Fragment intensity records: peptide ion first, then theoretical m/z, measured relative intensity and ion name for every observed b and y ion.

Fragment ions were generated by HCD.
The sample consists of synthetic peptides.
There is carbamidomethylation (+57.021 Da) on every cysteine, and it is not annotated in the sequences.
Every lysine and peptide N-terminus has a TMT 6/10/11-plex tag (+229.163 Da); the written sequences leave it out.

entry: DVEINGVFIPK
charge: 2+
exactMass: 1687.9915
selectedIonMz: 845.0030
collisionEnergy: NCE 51
mzs: [345.197,376.276,444.266,473.328,573.308,686.392,800.435,857.457,956.525]
intensities: [100,15,30,23,65,14,13,12,1]
ion: ["b1","y1","b2","y2","b3","b4","b5","b6","b7"]

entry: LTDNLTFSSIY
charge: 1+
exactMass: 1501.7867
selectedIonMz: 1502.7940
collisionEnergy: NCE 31
mzs: [343.254,444.302,559.329,673.372,786.456,887.504,1034.572,1121.604,1208.636,1321.720]
intensities: [23,22,96,74,77,100,66,62,48,23]
ion: ["b1","b2","b3","b4","b5","b6","b7","b8","b9","b10"]

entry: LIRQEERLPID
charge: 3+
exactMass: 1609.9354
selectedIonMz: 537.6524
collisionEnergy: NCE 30
mzs: [134.045,306.723,343.254,344.182,435.274,456.338,499.795,577.846,613.367,634.388,634.852,742.409,871.452]
intensities: [39,100,22,67,72,22,44,61,28,22,28,50,22]
ion: ["y1","b3(2+)","b1","y3","b5(2+)","b2","b6(2+)","b7(2+)","y5","b8(2+)","y10(2+)","y6","y7"]

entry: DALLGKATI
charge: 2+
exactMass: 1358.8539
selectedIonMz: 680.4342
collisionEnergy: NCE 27
mzs: [345.197,416.234,528.845,529.318,564.363,614.887,642.402,661.445,699.424,718.466,831.550,944.634,1015.671]
intensities: [73,28,49,49,70,100,39,6,7,45,24,10,23]
ion: ["b1","b2","b6(2+)","b3","b7(2+)","b8(2+)","b4","y4","b5","y5","y6","y7","y8"]

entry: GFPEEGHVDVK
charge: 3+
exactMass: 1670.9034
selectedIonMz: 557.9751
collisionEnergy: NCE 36
mzs: [287.192,376.276,413.753,434.260,442.264,475.344,492.243,506.785,531.313,541.777,590.371,599.291,619.833,648.825,660.355,689.440,789.398,826.498,846.419,883.520,983.478,1197.574,1238.658]
intensities: [4,23,6,28,3,42,23,2,2,4,73,15,7,2,24,48,31,3,100,4,3,2,1]
ion: ["b1","y1","y5(2+)","b2","y6(2+)","y2","b7(2+)","y7(2+)","b3","b8(2+)","y3","b9(2+)","y9(2+)","b10(2+)","b4","y4","b5","y5","b6","y6","b7","b9","y9"]

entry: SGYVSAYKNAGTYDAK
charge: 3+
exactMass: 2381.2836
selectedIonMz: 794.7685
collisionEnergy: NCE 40
mzs: [317.202,374.224,376.276,447.313,537.287,562.340,636.355,657.877,713.409,714.898,723.387,725.403,750.417,778.927,794.425,794.940,826.451,829.451,830.459,873.975,883.472,954.509,957.488,968.496,1068.552]
intensities: [22,29,51,100,54,14,24,8,2,9,24,11,4,4,22,4,6,2,2,2,12,7,9,5,7]
ion: ["b1","b2","y1","y2","b3","y3","b4","b8(2+)","y9(2+)","b9(2+)","b5","y4","b10(2+)","b11(2+)","b6","y10(2+)","y5","b12(2+)","y11(2+)","y12(2+)","y6","y7","b7","b14(2+)","y8"]

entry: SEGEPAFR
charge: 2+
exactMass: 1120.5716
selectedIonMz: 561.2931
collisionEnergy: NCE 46
mzs: [175.119,317.202,322.187,393.224,446.245,490.277,503.266,619.320,632.309,676.341,729.362,800.399,805.384]
intensities: [54,14,8,3,22,68,36,3,100,17,24,12,6]
ion: ["y1","b1","y2","y3","b2","y4","b3","y5","b4","y6","b5","b6","y7"]

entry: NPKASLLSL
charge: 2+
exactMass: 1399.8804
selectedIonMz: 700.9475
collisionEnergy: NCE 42
mzs: [132.102,219.134,344.213,435.284,441.266,478.800,535.342,591.884,635.400,798.524,869.561,956.593,960.629,1057.682,1069.677]
intensities: [5,11,67,22,4,100,56,21,7,3,3,4,1,11,2]
ion: ["y1","y2","b1","b4(2+)","b2","b5(2+)","b6(2+)","b7(2+)","b8(2+)","b3","b4","b5","y7","y8","b6"]

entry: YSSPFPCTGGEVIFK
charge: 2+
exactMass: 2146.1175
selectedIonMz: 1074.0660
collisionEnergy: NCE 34
mzs: [376.276,393.234,480.266,523.344,567.298,636.428,664.350,668.860,735.497,742.394,790.921,811.419,834.437,864.539,908.472,921.561,978.582,1068.502,1079.630,1169.550,1226.571,1239.661,1283.593,1336.713,1412.635,1483.782,1511.704,1580.834,1624.788,1667.866,1754.898,1771.856]
intensities: [62,49,51,73,95,43,3,29,24,5,11,100,4,5,2,10,24,10,16,8,4,7,3,75,13,8,11,25,8,6,6,3]
ion: ["y1","b1","b2","y2","b3","y3","b4","y10(2+)","y4","y11(2+)","y12(2+)","b5","y13(2+)","y5","b6","y6","y7","b7","y8","b8","b9","y9","b10","y10","b11","y11","b12","y12","b13","y13","y14","b14"]

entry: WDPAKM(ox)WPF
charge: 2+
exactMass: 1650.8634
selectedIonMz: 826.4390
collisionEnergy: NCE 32
mzs: [263.139,416.250,449.218,528.816,531.276,561.304,602.333,695.373,699.366,743.899,953.512,1056.624,1121.602,1203.660,1236.628]
intensities: [21,17,4,15,100,1,21,42,3,3,1,3,17,2,3]
ion: ["y2","b1","y3","b5(2+)","b2","y7(2+)","b6(2+)","b7(2+)","b4","b8(2+)","y5","b5","y7","b6","y8"]

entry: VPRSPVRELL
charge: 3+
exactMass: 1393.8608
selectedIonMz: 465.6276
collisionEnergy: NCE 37
mzs: [132.102,245.186,291.700,329.239,335.216,363.729,426.291,433.276,511.327,530.330,533.822,629.398,726.451,813.483]
intensities: [33,7,70,100,24,11,2,26,4,11,37,15,54,31]
ion: ["y1","y2","b3(2+)","b1","b4(2+)","y6(2+)","b2","b6(2+)","b7(2+)","y4","y9(2+)","y5","y6","y7"]